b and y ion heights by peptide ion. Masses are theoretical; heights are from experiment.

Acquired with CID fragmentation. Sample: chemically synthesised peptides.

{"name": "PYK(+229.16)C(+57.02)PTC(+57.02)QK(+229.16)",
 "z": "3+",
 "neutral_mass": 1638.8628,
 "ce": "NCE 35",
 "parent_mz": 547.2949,
 "x": [261.123,309.694,332.686,376.276,383.210,389.710,431.736,438.236,488.760,504.334,511.752,568.775,618.381,632.804,664.365,690.381,765.413,771.912,778.412,862.465,875.465,976.512,1022.496],
 "rel": [11.0,21.0,18.0,80.0,10.0,52.0,94.0,22.0,46.0,81.0,100.0,31.0,40.0,22.0,76.0,92.0,19.0,15.0,33.0,48.0,1.0,4.0,3.0],
 "ann": ["b2","b3^2","y3^2","y1","y4^2","b4^2","y5^2","b5^2","b6^2","y2","y6^2","b7^2","b3","b8^2","y3","y7^2","y4","y8^2","b4","y5","b5","b6","y6"]}

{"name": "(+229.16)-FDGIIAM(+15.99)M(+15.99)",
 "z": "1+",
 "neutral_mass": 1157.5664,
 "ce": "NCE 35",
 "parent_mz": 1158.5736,
 "x": [377.239,384.126,492.266,497.210,549.287,662.371,667.315,775.455,782.342,846.492,993.528],
 "rel": [4.0,1.0,63.0,2.0,17.0,62.0,3.0,100.0,3.0,85.0,62.0],
 "ann": ["b1","y3","b2","y4","b3","b4","y6","b5","y7","b6","b7"]}

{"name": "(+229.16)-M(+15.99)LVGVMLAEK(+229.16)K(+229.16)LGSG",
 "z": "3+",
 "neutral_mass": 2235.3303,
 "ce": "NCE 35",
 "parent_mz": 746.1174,
 "x": [524.350,680.932,874.031,930.573,1009.130],
 "rel": [25.0,25.0,25.0,50.0,100.0],
 "ann": ["y6^2","y9^2","y13^2","y14^2","b12^2"]}

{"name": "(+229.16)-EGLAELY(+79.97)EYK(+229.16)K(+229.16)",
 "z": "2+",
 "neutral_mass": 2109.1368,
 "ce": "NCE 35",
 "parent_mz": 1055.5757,
 "x": [359.213,376.276,416.234,529.318,600.355,691.380,729.398,733.534,791.420,842.482,847.962,867.941,876.473,896.597,1025.640,1085.512,1214.554,1268.669,1377.618,1381.753,1510.796,1581.833,1694.917,1734.876,1751.938],
 "rel": [22.0,36.0,27.0,55.0,51.0,10.0,92.0,38.0,14.0,58.0,4.0,54.0,100.0,73.0,41.0,20.0,44.0,37.0,24.0,53.0,5.0,35.0,6.0,38.0,27.0],
 "ann": ["b1","y1","b2","b3","b4","y6^2","b5","y2","y8^2","b6","y9^2","b10^2","y10^2","y3","y4","b7","b8","y5","b9","y6","y7","y8","y9","b10","y10"]}

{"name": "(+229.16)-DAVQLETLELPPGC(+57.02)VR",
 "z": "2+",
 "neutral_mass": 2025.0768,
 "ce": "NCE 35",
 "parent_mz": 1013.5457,
 "x": [345.197,416.234,434.218,491.239,515.303,571.305,588.292,643.361,685.345,756.445,798.429,805.932,841.451,885.488,927.472,986.536,1040.556,1099.620,1141.603,1228.662,1270.646,1341.746,1383.730,1438.799,1511.789,1610.857,1681.894,1851.972],
 "rel": [12.0,14.0,2.0,3.0,17.0,2.0,8.0,29.0,100.0,20.0,40.0,1.0,1.0,30.0,21.0,20.0,10.0,14.0,24.0,63.0,20.0,54.0,16.0,2.0,12.0,6.0,7.0,2.0],
 "ann": ["b1","b2","y3","y4","b3","y10^2","y5","b4","y6","b5","y7","y14^2","y15^2","b6","y8","b7","y9","b8","y10","b9","y11","b10","y12","b11","y13","y14","y15","b15"]}

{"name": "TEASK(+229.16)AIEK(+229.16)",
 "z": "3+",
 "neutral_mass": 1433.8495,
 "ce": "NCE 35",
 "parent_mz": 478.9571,
 "x": [231.098,253.163,302.135,309.705,345.223,373.716,376.276,389.167,409.234,465.777,505.318,523.852,530.298,567.368,602.887,618.402,667.408,689.440,746.425,817.462],
 "rel": [7.0,1.0,5.0,3.0,1.0,20.0,26.0,3.0,30.0,80.0,100.0,6.0,10.0,12.0,20.0,20.0,3.0,19.0,2.0,3.0],
 "ann": ["b2","y2^2","b3","y3^2","y4^2","b5^2","y1","b4","b6^2","b7^2","y2","y5^2","b8^2","y6^2","y7^2","y3","y8^2","y4","b5","b6"]}

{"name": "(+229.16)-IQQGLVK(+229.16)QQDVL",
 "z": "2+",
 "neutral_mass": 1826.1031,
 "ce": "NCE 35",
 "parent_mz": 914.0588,
 "x": [343.254,471.313,529.824,586.366,599.371,613.405,656.393,677.435,741.464,742.935,769.477,798.977,848.512,868.545,959.572,1058.641,1171.725,1225.803,1228.746,1356.805,1481.920,1484.863,1596.947],
 "rel": [5.0,4.0,25.0,2.0,6.0,6.0,3.0,8.0,16.0,11.0,7.0,100.0,54.0,7.0,9.0,5.0,2.0,5.0,7.0,5.0,1.0,6.0,1.0],
 "ann": ["b1","b2","y7^2","y8^2","b3","b7^2","b4","b8^2","b9^2","y11^2","b5","b10^2","b11^2","b6","y6","y7","y8","b7","y9","y10","b9","y11","b10"]}

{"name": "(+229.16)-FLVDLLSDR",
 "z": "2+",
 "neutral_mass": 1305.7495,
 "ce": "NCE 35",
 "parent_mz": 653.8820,
 "x": [377.239,490.323,589.391,603.346,704.418,718.373,817.441,930.525,1017.618,1132.645],
 "rel": [14.0,14.0,10.0,100.0,98.0,7.0,24.0,26.0,3.0,29.0],
 "ann": ["b1","b2","b3","y5","b4","y6","y7","y8","b7","b8"]}

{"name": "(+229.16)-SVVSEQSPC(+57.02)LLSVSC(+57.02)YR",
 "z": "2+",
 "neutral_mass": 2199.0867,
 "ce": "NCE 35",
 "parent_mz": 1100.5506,
 "x": [317.202,338.182,416.271,498.213,515.339,585.245,602.371,684.313,731.414,771.345,859.472,884.429,942.453,946.504,997.514,1043.557,1157.544,1203.588,1254.597,1316.672,1341.629,1429.756,1469.688,1516.788,1598.730,1615.856,1685.762,1702.888,1784.831,1883.899],
 "rel": [6.0,1.0,27.0,5.0,38.0,24.0,17.0,11.0,36.0,39.0,42.0,20.0,2.0,65.0,8.0,1.0,5.0,9.0,100.0,18.0,57.0,34.0,42.0,9.0,27.0,11.0,57.0,3.0,33.0,8.0],
 "ann": ["b1","y2","b2","y3","b3","y4","b4","y5","b5","y6","b6","y7","y16^2","b7","y8","b8","y9","b9","y10","b10","y11","b11","y12","b12","y13","b13","y14","b14","y15","y16"]}

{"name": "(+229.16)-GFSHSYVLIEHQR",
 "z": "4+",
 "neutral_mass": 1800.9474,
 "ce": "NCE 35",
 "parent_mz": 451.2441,
 "x": [175.119,220.622,285.143,287.192,298.843,303.178,329.679,341.685,373.195,382.208,398.227,427.895,434.260,440.236,454.727,500.600,504.261,505.928,521.292,529.293,543.286,560.803,569.279,572.809,617.345,641.339,658.351,681.866,682.363,795.447,894.516],
 "rel": [6.5,28.3,5.4,2.2,2.2,26.1,29.3,14.1,33.7,2.2,13.0,13.0,9.8,66.3,7.6,10.9,100.0,4.3,38.0,25.0,5.4,47.8,63.0,93.5,8.7,3.3,3.3,8.7,27.2,9.8,1.1],
 "ann": ["y1","y3^2","y4^2","b1","y7^3","y2","b4^2","y5^2","b5^2","y9^3","y6^2","y10^3","b2","y3","b6^2","b11^3","b7^2","y12^3","b3","y8^2","b12^3","b8^2","y4","y9^2","b9^2","y10^2","b4","b10^2","y5","y6","y7"]}